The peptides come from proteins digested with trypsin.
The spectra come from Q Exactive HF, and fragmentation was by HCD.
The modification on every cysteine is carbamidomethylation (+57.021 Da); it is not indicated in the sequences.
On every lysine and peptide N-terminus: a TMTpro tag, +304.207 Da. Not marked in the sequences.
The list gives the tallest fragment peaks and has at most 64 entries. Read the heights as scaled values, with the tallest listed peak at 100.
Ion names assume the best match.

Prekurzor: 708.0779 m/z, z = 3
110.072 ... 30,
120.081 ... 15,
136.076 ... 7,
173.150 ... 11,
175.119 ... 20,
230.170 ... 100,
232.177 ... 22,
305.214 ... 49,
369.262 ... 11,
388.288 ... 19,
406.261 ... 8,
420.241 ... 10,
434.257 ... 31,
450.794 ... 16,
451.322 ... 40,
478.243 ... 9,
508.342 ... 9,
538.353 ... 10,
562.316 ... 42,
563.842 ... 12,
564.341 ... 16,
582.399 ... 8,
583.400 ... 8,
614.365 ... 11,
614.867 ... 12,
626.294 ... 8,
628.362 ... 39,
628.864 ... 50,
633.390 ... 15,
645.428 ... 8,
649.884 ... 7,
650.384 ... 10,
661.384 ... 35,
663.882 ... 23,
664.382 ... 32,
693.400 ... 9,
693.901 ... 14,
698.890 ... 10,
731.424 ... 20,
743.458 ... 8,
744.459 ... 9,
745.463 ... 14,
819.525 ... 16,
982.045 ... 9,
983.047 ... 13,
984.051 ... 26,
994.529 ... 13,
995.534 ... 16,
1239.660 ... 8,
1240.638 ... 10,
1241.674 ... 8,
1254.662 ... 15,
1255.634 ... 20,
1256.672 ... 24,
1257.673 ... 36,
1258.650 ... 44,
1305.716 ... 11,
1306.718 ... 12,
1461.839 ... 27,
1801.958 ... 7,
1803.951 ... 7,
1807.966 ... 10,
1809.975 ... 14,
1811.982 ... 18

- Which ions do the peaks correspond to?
  y(1) +K	451.322
y(2) +S	538.353
y(5) +PAL	819.525
y(10)	1461.839
y(10)++	731.424
b(1) +E	434.257
b(2) +Q	562.316
b(3) +V	661.384
a(1)	406.261
a(3)	633.390
imm(Y)	136.076
intact tag	305.214

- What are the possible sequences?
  {"EQVPPYERPALSK": "near certain"}